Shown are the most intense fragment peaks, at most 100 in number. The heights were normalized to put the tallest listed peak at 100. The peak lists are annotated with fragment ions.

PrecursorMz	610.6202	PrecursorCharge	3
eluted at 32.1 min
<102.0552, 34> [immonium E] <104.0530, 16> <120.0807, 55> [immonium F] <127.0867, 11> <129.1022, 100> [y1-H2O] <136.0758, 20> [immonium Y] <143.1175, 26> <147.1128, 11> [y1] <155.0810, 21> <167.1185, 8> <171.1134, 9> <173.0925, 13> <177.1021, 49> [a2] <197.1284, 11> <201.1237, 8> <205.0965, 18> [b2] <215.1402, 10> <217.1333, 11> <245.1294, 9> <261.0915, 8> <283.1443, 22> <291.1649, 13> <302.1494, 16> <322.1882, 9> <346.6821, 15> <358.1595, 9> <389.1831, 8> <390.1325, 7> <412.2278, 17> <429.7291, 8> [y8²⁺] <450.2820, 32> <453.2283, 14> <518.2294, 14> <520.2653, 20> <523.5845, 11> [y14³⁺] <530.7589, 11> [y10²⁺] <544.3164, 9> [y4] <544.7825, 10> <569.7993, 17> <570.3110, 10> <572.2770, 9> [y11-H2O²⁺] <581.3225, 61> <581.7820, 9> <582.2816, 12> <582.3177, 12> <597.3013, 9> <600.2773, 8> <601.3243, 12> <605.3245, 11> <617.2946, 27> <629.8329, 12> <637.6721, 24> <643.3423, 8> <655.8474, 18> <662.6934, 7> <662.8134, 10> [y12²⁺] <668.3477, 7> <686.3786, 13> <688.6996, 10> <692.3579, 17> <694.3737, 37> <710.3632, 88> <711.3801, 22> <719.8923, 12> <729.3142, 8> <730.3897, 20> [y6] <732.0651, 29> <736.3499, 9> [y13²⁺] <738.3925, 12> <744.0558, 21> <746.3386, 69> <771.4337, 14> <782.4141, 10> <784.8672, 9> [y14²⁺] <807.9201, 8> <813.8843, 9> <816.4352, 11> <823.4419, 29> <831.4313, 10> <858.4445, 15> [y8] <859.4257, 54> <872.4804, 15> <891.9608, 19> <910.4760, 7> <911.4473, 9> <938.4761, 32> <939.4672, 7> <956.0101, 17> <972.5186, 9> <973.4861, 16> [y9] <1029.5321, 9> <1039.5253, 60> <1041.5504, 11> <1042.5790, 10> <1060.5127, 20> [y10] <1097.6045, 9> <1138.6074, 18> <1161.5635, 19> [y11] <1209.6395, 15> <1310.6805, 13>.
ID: GFGPFYTSDGAGEHFLK
Assignment confidence: near certain
Modifications: none
Molecular formula: C86H116N20O25
Calculated monoisotopic mass: 1828.8420 Da
Share of listed intensity explained: 25%
Backbone bonds with an ion: 11 of 16
Measured neutral mass: 1828.839 Da
Order not shown by the fragments: G1-F2, G10-A11, G12-E13, H14-L16

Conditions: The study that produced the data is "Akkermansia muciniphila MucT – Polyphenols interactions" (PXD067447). The sample was sourced from Akkermansia muciniphila ATCC BAA-835. Protease: trypsin. Instrument used: Orbitrap Exploris 480. Fragmentation used: HCD.